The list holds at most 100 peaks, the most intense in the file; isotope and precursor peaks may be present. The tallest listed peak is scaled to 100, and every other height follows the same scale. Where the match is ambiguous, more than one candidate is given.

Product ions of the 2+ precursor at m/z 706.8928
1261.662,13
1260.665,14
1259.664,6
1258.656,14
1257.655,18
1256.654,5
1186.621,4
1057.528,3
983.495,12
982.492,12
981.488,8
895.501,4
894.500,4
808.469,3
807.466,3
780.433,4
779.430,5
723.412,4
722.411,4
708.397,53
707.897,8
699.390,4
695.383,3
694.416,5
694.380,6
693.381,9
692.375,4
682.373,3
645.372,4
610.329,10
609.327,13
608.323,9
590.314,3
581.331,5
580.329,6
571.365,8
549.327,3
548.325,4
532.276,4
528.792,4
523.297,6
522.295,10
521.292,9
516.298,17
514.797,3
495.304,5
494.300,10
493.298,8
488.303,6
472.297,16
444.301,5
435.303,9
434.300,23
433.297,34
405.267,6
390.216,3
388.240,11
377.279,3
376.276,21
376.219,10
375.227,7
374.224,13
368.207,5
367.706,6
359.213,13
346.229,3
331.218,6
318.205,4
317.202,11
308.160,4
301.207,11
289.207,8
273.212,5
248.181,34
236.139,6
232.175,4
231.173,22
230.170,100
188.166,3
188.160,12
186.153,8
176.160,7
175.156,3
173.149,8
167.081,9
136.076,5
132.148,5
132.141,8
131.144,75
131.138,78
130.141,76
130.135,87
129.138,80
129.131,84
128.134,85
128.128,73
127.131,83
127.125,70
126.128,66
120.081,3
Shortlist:
#1 (tmt)-SGFSLGSDGK(tmt): confident, 99%
Calculated monoisotopic mass: 1411.7713 Da
Mass error: -0.2 ppm
Bonds covered: 8 of 9
Protein: Prolow-density lipoprotein receptor-related protein 1 (Lrp1, G3V928)
Neutral mass: 1411.771 Da
Order not shown by the fragments: G6-S7
What each peak is: 376.28 [y1]; 433.30 [y2]; 548.33 [y3]; 692.38 [y5]; 317.20 [b1]; 374.22 [b2]; 521.29 [b3]; 608.32 [b4]; 590.31 [b4-H2O]; 289.21 [a1]; 346.23 [a2]; 493.30 [a3]; 580.33 [a4]; 120.08 [Imm-F]; 230.17 [tag ion]; 126.13 [reporter]; 127.13 [reporter]; 127.13 [reporter]; 128.13 [reporter]; 128.13 [reporter]; 129.13 [reporter]; 129.14 [reporter]; 130.14 [reporter]; 130.14 [reporter]; 131.14 [reporter]; 131.14 [reporter]; 132.14 [reporter+i]; 132.15 [reporter+i]; 231.17 [tag ion+i]; 232.18 [tag ion+2i]; 318.21 [b1+i]; 375.23 [b2+i]; 377.28 [y1+i]; 549.33 [y3+i]

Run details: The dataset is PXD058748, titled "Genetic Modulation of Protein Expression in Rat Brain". Biological source: Rattus norvegicus. Sample details: material: whole brain. Protein digestion was performed with trypsin. MS instrument: Orbitrap Fusion | fragmentation: HCD.